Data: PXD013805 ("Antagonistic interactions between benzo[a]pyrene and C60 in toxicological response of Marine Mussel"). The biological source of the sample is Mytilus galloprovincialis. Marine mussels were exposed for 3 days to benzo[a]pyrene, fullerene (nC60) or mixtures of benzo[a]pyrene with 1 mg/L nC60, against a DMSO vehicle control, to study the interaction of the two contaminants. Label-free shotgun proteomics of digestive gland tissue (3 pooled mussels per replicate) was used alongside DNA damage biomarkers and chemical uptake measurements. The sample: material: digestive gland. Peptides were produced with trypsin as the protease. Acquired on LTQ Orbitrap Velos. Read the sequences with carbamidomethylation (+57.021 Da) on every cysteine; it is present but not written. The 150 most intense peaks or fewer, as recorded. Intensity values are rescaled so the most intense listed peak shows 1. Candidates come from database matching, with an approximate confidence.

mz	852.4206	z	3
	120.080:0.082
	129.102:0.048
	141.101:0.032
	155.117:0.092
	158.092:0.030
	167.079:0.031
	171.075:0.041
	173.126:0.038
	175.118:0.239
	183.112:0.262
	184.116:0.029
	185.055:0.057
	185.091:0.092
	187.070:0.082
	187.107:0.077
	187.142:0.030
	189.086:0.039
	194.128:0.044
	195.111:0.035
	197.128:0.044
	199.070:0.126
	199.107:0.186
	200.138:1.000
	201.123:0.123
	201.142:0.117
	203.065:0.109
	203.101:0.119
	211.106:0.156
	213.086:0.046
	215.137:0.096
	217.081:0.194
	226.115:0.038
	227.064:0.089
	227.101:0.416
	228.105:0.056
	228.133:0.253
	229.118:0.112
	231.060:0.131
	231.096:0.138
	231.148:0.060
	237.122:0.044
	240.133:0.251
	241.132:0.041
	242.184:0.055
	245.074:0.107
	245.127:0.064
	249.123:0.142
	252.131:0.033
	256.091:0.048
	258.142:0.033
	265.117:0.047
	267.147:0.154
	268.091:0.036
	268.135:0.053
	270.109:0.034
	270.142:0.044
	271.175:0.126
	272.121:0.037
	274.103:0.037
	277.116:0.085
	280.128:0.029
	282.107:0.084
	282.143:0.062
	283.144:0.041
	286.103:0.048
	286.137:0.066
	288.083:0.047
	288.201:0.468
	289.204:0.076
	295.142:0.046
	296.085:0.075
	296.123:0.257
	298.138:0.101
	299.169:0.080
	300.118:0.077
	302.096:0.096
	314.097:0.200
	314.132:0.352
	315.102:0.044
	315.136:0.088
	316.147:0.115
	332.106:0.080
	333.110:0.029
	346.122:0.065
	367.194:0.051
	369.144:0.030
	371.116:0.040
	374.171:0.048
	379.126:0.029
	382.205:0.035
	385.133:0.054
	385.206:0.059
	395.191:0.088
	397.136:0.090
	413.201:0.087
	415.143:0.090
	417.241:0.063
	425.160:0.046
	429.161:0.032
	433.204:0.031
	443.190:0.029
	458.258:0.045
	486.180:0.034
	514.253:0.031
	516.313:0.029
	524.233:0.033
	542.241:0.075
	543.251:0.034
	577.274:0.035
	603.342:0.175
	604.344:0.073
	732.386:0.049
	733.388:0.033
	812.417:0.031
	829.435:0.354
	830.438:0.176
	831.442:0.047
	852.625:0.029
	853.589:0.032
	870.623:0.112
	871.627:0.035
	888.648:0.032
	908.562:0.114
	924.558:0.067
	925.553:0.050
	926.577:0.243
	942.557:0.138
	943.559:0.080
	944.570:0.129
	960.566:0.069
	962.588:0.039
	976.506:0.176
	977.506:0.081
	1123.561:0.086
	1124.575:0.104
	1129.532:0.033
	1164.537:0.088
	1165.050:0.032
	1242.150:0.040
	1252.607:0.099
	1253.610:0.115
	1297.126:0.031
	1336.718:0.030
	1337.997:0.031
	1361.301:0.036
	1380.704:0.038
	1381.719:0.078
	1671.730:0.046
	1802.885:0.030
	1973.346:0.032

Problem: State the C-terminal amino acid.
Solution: Arginine, symbol R.

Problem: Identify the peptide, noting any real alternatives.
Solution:
#1 NLADDTTEDSLKEFFPESVEIR - firm, 99%

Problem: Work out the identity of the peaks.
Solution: y1 (175.118); y2 (288.201); y3 (417.241); y4 (516.313); y5 (603.342); y6 (732.386); y7 (829.435); y8 (976.506); y9 (1123.561); y10 (1252.607); y11 (1380.704); y20²⁺ (1164.537); b2 (228.133); b3 (299.169); y1-NH3 (158.092); y7-NH3 (812.417); b2-NH3 (211.106); b3-NH3 (282.143); a2 (200.138); a3 (271.175); int PES-H2O (296.123); int DSL-H2O (298.138); int ADD (302.096); int DDT-H2O (314.097); int PES (314.132); int DSL (316.147); int DDT (332.106); int TED (346.122); int FPE (374.171); int PESV (413.201); int SLKE (458.258); int PESVE (542.241); imm F (120.080); a2+i (201.142); y2+i (289.204); int DDT-H2O+i (315.102); int PES+i (315.136); int DDT+i (333.110); y5+i (604.344); y6+i (733.388); y7+i (830.438); y7+2i (831.442); y8+i (977.506); y10+i (1253.610)

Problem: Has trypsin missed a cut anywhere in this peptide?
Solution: The number of missed sites is 1: after K12.

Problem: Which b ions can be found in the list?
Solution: b2 and b3.